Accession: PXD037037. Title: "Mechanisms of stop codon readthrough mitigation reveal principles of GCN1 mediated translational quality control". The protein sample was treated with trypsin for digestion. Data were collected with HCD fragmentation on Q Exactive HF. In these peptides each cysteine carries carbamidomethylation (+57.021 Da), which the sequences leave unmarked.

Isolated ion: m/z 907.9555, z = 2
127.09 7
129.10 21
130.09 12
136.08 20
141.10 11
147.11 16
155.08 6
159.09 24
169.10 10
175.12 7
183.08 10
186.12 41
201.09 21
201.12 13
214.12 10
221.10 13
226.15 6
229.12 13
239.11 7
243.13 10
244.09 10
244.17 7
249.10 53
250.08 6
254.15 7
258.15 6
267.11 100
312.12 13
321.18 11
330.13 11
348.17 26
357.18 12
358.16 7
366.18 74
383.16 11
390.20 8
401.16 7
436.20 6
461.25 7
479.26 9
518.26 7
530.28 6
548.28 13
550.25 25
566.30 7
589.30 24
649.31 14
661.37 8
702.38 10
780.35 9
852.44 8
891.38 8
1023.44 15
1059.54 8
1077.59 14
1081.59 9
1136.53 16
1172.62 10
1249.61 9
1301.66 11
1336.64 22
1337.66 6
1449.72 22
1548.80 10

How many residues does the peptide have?
16 residues.

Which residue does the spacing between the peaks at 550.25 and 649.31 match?
The match is valine (V): gap 99.06, residue mass 99.07.

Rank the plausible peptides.
EHVLSLLDQMVNDSSK - 0.99

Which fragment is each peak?
147.11 y1, 321.18 y3, 436.20 y4, 550.25 y5, 649.31 y6, 780.35 y7, 1023.44 y9, 1136.53 y10, 1249.61 y11, 1336.64 y12, 1449.72 y13, 1548.80 y14, 267.11 b2, 366.18 b3, 479.26 b4, 566.30 b5, 129.10 y1-H2O, 130.09 y1-NH3, 891.38 y8-NH3, 249.10 b2-H2O, 348.17 b3-H2O, 461.25 b4-H2O, 548.28 b5-H2O, 661.37 b6-H2O, 239.11 a2, 186.12 internal VN-CO, 201.12 internal LS, 214.12 internal VN, 229.12 internal LD, 244.09 internal DQ, 357.18 internal LDQ

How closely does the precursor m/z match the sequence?
Theory gives m/z 907.9513; the error is then +4.6 ppm.

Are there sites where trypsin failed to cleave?
Missed cleavages: none.